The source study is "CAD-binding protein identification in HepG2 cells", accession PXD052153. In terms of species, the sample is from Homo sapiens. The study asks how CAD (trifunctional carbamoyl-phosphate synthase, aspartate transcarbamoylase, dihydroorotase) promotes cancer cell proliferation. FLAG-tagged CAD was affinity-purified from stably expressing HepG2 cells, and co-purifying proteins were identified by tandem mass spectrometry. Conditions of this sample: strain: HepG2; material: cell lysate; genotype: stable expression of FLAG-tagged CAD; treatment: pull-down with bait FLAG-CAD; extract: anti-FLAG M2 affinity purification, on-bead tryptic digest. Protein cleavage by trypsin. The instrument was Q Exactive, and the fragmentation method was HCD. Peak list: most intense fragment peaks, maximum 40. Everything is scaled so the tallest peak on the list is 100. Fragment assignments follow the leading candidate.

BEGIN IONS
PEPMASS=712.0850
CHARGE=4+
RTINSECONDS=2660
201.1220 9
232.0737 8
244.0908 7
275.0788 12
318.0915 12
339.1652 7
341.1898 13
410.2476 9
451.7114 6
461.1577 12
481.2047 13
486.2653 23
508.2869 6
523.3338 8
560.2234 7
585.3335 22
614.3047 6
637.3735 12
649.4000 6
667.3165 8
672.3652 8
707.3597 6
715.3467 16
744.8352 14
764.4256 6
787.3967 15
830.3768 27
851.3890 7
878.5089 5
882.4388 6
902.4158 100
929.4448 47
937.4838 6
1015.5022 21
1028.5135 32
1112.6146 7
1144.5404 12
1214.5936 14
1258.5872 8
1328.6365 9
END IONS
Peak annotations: 341.1898 y2, 614.3047 y4, 715.3467 y5, 830.3768 y6, 929.4448 y7, 1028.5135 y8, 1214.5936 y9, 1328.6365 y10, 744.8352 y11^2+, 851.3890 y13^2+, 486.2653 b4, 585.3335 b5, 672.3652 b6, 787.3967 b7, 902.4158 b8, 451.7114 b8^2+, 1015.5022 b9, 1144.5404 b10, 1258.5872 b11, 244.0908 EN internal, 275.0788 C(cam)N internal, 318.0915 SDD internal, 461.1577 C(cam)NW internal, 560.2234 VC(cam)NW internal
Leading candidate: SRLEVSDDLENVC(cam)NWVVDTC(cam)LH(cam)K (confidence 70%); else none of these (confidence 30%)
Neutral mass: 2844.311 Da